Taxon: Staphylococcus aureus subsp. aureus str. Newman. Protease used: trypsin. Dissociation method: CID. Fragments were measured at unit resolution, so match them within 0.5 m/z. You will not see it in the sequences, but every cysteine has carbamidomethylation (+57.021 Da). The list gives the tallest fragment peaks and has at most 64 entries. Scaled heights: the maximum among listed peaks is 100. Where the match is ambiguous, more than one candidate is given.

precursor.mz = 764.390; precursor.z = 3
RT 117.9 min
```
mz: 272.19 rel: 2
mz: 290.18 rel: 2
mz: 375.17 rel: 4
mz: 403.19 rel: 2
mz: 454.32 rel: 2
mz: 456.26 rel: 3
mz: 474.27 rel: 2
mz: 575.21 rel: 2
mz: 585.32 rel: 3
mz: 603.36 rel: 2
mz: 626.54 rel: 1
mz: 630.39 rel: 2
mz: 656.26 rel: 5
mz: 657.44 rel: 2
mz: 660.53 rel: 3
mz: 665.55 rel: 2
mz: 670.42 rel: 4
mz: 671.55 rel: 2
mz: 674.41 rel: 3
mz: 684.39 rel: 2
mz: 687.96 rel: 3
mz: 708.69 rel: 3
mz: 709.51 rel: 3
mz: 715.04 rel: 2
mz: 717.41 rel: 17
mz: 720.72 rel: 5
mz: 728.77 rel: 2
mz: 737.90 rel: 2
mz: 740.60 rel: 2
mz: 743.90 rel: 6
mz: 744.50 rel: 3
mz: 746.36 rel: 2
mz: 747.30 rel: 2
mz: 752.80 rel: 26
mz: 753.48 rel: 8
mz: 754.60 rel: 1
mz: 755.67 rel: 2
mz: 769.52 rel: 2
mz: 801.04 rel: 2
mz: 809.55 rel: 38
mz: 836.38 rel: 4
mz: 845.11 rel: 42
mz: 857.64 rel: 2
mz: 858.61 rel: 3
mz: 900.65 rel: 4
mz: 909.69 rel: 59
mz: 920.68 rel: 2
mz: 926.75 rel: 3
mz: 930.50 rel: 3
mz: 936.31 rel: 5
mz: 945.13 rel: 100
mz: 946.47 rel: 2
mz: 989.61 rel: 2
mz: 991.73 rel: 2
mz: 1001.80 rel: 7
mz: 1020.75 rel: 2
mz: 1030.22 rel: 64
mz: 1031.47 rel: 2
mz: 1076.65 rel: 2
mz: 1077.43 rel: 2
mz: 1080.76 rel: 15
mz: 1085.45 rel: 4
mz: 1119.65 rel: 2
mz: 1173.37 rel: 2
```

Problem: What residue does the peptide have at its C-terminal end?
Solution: K, that is, lysine.

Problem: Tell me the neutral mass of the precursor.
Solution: 2290.148 Da; that is (m/z − 1.00728) times 3.

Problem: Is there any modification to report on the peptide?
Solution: Yes, modified as follows: a heavy SILAC label on K22.

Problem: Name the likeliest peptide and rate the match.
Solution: MTGLAEAIANTVQAAQQHDSVK(+8.01), 0.99

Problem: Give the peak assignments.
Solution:
660.53 y12++
717.41 y13++
752.80 y14++
809.55 y15++
845.11 y16++
909.69 y17++
945.13 y18++
1001.80 y19++
1030.22 y20++
1080.76 y21++
290.18 b3
403.19 b4
674.41 b7
858.61 b9
272.19 b3-H2O
585.32 b6-H2O
656.26 b7-H2O
657.44 b7-H2O isotope

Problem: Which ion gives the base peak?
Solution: For m/z 945.13, the assignment is y18++: the last 18 residues (AEAIANTVQAAQQHDSVK), charge 2+.